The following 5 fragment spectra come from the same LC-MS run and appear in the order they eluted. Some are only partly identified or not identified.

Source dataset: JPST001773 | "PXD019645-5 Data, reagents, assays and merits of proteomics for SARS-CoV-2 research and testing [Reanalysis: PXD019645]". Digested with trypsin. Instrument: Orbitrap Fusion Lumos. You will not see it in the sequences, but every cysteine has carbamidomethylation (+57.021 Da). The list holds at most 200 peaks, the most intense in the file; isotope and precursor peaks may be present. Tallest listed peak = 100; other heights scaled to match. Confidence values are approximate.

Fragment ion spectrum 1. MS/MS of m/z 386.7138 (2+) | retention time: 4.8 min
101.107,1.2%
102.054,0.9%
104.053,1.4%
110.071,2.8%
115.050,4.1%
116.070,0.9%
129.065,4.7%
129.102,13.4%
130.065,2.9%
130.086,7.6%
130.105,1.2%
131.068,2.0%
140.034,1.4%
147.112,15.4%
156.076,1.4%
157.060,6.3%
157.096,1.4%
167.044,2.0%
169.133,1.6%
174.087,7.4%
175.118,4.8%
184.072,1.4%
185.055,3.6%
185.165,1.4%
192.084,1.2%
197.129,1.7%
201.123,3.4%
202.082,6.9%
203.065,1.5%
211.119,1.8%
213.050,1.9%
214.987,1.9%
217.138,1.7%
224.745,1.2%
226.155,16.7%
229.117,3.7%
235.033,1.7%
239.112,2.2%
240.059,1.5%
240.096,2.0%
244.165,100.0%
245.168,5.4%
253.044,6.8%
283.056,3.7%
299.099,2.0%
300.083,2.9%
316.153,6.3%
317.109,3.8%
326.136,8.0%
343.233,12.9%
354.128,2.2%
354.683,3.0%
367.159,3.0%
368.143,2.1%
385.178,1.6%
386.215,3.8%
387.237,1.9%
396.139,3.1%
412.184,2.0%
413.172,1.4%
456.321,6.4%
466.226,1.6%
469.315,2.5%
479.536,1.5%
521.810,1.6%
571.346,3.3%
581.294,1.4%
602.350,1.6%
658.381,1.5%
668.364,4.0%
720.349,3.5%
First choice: NSDLVPK (99%)
Fragment ions: 244.165 = y2, 226.155 = y2-H2O, 147.112 = y1, 129.102 = y1-H2O, 343.233 = y3, 130.086 = y1-NH3, 174.087 = a2, 202.082 = b2, 456.321 = y4, 316.153 = SDL internal, 245.168 = y2 iso1, 317.109 = b3, 229.117 = DL internal, 185.055 = b2-NH3, 201.123 = DL-CO internal, 571.346 = y5, 300.083 = b3-NH3, 412.184 = b4-H2O, 299.099 = b3-H2O, 197.129 = VP internal, 169.133 = VP-CO internal, 203.065 = SD internal, 658.381 = y6, 184.072 = b2-H2O, 413.172 = b4-NH3, 130.105 = y1-H2O iso1, 101.107 = imm. K

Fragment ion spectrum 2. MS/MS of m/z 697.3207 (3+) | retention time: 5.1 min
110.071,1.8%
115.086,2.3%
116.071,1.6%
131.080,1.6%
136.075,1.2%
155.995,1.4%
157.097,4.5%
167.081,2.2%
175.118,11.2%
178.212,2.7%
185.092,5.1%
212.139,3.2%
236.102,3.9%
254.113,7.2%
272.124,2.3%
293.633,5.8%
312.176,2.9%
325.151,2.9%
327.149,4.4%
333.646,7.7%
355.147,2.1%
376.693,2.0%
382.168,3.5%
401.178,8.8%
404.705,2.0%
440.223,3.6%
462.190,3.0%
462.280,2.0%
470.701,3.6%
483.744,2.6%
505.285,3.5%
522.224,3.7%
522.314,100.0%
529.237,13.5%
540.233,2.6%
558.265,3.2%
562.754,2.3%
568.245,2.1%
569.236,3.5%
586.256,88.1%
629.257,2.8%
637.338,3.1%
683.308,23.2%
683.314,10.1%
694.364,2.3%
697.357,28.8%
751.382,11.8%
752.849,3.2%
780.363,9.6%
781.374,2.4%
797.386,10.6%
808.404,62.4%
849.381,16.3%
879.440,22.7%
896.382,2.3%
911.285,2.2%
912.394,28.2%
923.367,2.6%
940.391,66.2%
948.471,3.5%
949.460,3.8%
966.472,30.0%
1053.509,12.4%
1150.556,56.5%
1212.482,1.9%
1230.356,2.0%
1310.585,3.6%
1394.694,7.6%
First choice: [+42.0106]-M[+15.9949]M[+15.9949]RWNFSPEDLSSIFR (40%) or anything else (60%)
Fragment ions: 522.314 = y4, 940.391 = b6, 1150.556 = y10, 966.472 = y8, 175.118 = y1, 949.460 = y8-NH3, 470.701 = b6++, 505.285 = y4-NH3, 948.471 = y8-H2O, 923.367 = b6-NH3, 483.744 = y8++

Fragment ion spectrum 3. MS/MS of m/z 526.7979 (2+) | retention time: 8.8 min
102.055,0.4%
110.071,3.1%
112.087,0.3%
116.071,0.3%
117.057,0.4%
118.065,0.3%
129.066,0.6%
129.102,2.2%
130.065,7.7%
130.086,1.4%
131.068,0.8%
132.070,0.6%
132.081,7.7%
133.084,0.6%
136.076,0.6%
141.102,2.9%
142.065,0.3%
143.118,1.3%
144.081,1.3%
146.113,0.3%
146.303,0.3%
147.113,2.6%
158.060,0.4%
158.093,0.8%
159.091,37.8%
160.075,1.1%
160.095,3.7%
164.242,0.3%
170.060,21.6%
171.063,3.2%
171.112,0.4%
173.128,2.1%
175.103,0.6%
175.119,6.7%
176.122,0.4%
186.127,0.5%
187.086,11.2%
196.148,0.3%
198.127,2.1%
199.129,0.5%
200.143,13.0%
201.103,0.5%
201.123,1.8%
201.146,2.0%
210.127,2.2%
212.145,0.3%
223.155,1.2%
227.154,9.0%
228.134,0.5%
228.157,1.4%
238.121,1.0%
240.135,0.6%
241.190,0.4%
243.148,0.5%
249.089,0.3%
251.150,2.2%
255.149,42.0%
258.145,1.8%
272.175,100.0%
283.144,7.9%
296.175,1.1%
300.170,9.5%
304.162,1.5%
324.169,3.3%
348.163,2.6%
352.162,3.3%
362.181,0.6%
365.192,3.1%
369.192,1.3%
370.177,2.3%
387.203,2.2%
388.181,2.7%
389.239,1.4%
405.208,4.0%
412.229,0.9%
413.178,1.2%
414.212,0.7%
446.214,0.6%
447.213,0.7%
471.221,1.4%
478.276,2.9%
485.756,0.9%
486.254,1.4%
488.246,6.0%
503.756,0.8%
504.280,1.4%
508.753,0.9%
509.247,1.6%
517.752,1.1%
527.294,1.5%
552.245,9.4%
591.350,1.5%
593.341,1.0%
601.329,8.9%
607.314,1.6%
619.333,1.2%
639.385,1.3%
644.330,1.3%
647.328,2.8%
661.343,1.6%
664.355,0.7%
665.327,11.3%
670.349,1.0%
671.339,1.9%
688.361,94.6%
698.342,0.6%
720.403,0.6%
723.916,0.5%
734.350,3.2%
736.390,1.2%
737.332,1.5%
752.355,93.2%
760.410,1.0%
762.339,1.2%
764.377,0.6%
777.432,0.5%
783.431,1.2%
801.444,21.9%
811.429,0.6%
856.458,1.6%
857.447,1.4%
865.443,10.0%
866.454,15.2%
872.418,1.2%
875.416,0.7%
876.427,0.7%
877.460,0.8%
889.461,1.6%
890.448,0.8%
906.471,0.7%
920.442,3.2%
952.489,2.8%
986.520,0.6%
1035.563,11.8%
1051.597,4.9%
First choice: WINLHLEK (95%)
Fragment ions: 272.175 = a2, 159.091 = imm. W, 300.170 = b2, 160.095 = imm. W iso1, 324.169 = b5-NH3++, 110.071 = imm. H, 365.192 = NLH internal, 478.276 = INLH internal, 647.328 = b5-NH3, 147.113 = y1, 129.102 = y1-H2O, 258.145 = y2-H2O, 889.461 = b7-NH3, 130.086 = y1-NH3, 389.239 = y3, 639.385 = y5, 736.390 = y6-NH3, 760.410 = b6-NH3, 414.212 = b3, 664.355 = b5, 906.471 = b7, 777.432 = b6, 102.055 = imm. E

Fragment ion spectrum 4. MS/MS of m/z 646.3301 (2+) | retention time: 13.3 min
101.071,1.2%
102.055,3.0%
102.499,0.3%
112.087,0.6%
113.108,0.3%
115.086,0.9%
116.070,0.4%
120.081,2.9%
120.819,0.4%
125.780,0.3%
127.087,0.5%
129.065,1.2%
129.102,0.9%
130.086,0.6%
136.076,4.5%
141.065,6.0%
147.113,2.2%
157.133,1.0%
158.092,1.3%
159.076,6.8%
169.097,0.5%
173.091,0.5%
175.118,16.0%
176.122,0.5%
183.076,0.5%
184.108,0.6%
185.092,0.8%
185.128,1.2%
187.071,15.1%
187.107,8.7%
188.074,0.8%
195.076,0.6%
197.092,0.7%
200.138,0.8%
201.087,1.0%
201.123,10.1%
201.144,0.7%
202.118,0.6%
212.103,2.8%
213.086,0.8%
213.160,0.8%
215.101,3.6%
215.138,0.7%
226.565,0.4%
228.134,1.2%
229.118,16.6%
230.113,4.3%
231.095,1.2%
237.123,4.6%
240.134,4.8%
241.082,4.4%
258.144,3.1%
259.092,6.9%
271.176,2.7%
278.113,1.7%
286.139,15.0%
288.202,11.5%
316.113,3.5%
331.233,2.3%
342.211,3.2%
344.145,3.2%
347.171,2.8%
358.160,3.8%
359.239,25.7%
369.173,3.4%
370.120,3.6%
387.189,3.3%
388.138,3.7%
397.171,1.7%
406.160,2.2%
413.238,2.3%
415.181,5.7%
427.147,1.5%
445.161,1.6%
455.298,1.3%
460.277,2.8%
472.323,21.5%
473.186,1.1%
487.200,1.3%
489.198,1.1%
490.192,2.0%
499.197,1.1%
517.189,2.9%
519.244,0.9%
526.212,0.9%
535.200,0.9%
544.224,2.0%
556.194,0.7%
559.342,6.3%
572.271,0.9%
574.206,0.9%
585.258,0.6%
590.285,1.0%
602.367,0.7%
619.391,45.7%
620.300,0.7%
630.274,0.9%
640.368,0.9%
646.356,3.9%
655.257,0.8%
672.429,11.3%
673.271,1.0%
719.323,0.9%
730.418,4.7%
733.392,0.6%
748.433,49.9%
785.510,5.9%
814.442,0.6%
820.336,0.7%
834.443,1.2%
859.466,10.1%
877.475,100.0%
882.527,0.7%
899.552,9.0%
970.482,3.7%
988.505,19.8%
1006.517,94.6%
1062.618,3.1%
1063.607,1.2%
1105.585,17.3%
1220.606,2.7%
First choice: ADVEEEFLALR (99%)
Fragment ions: 877.475 = y7, 1006.517 = y8, 748.433 = y6, 619.391 = y5, 359.239 = y3, 472.323 = y4, 988.505 = y8-H2O, 1105.585 = y9, 229.118 = VE internal, 175.118 = y1, 187.071 = b2, 286.139 = b3, 288.202 = y2, 859.466 = y7-H2O, 201.123 = VE-CO internal, 187.107 = DV-CO internal, 259.092 = EE internal, 159.076 = a2, 415.181 = b4, 730.418 = y6-H2O, 241.082 = EE-H2O internal, 358.160 = VEE internal, 215.101 = DV internal, 387.189 = a4, 342.211 = y3-NH3, 344.145 = DVE internal, 258.144 = a3, 102.055 = imm. E, 120.081 = imm. F, 1220.606 = y10, 271.176 = y2-NH3, 406.160 = EEF internal, 544.224 = b5, 397.171 = b4-H2O, 487.200 = VEEE internal, 158.092 = y1-NH3, 455.298 = y4-NH3, 231.095 = EE-CO internal, 185.128 = LA internal, 473.186 = DVEE internal, 673.271 = b6, 157.133 = LA-CO internal, 519.244 = EEFL internal, 526.212 = b5-H2O, 535.200 = EEEF internal, 188.074 = b2 iso1, 655.257 = b6-H2O, 820.336 = b7, 602.367 = y5-NH3, 112.087 = imm. R-NH3, 176.122 = y1 iso1

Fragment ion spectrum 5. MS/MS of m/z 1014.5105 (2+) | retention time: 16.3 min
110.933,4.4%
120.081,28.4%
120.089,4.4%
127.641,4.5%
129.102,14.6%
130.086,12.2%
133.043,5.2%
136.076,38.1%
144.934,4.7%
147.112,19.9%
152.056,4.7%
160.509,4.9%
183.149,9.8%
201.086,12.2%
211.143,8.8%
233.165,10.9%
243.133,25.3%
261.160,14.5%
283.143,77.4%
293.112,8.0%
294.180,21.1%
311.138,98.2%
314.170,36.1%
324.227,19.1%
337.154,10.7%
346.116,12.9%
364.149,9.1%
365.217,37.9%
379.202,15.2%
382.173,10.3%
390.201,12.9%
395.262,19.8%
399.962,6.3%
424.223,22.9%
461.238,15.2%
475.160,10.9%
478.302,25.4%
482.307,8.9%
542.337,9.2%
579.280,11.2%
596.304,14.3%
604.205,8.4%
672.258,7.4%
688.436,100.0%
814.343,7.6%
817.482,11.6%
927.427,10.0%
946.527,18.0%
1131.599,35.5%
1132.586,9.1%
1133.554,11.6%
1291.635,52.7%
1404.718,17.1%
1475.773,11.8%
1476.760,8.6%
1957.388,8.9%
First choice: YFLEALCGQEEPLLAFK (99%)
Fragment ions: 688.436 = y6, 311.138 = b2, 283.143 = a2, 1291.635 = y11, 136.076 = imm. Y, 365.217 = y3, 314.170 = LEA internal, 1131.599 = y10, 120.081 = imm. F, 478.302 = y4, 243.133 = LE internal, 424.223 = b3, 294.180 = y2, 147.112 = y1, 395.262 = PLLA internal, 324.227 = PLL internal, 946.527 = y8, 1404.718 = y12, 461.238 = FLEA internal, 129.102 = y1-H2O, 261.160 = FL internal, 390.201 = FLE internal, 346.116 = CGQ internal, 130.086 = y1-NH3, 201.086 = EA internal, 817.482 = y7, 475.160 = CGQE internal, 233.165 = FL-CO internal, 183.149 = PL-CO internal, 542.337 = PLLAF internal, 211.143 = PL internal, 133.043 = imm. C(cam)